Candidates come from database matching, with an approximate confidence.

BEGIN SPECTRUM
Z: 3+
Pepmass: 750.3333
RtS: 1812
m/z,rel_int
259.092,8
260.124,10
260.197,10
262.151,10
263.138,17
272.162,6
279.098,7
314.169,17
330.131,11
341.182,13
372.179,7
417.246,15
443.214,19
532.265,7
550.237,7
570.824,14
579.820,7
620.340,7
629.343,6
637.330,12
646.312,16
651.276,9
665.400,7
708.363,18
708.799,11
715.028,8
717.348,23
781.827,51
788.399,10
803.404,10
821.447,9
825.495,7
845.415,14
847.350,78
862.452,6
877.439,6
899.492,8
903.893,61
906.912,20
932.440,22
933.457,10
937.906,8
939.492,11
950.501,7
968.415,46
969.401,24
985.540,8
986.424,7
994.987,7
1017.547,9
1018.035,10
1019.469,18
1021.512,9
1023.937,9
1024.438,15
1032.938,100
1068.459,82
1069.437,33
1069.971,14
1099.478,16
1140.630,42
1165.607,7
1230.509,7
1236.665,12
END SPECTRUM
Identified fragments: 417.246 (y3 +IER), 532.265 (y4 +D), 646.312 (y5 +N), 717.348 (y6 +A), 788.399 (y7 +A), 845.415 (y8 +G), 932.440 (y9 +S), 1019.469 (y10 +S), 651.276 (y12++ +E[+21.9819]M), 781.827 (y14++ +FN), 847.350 (y15++ +M), 903.893 (y16++ +L), 968.415 (y17++ +E), 1032.938 (y18++ +E), 1068.459 (y19++ +A), 314.169 (b3 +IAE), 443.214 (b4 +E), 1099.478 (b9), 1230.509 (b10 +M), 1023.937 (y18-H2O++), 1024.438 (y18-NH3++), 259.092 (internal EE), 330.131 (internal AEE), 372.179 (internal EEL)
Peptide call: IAEELMFNEMSSGAANDIER plus a sodium ion in place of a proton (+21.982 Da), site not determined
Confidence: 90%
Protein: ATP-dependent zinc metalloprotease FtsH (ftsH, Q1D491) | Location: 477-496 | Neutral mass: 2247.978 Da

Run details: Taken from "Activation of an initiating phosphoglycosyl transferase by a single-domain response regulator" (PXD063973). The sample originates from Myxococcus xanthus DK 1622. Conditions of this sample: strain: DK1622 background; material: cells. Proteolytic enzyme: trypsin. These are HCD spectra acquired on Orbitrap Exploris 480.